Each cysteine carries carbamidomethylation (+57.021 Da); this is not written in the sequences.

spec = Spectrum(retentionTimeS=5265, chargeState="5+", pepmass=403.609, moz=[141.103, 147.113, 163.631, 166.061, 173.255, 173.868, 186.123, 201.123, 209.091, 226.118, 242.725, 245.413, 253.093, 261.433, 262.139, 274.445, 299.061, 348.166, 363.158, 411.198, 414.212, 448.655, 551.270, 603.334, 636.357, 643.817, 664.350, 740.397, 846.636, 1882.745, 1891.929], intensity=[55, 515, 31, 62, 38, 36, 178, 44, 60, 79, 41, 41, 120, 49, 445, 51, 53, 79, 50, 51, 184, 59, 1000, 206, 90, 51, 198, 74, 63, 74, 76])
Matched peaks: 147.113: y1 +K; 262.139: y2 +D; 603.334: y5 +DLL; 740.397: y6 +H; 414.212: b4; 551.270: b5 +H; 664.350: b6 +L; 636.357: a6; 253.093: int(HD)
Peptide call: ARGEHLYSFNVHDLLDK, probability 90%
Modified residues: none
Theoretical neutral mass: 2013.0068 Da
Explained intensity: 68%
Cleavages seen: 7 of 16
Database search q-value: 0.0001
Stretches of unproven order: A1-E4, Y7-V11, D13-L15

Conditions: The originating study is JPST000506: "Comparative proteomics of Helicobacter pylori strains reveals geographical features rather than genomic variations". Sample conditions: organism: Helicobacter pylori. The protease used was trypsin.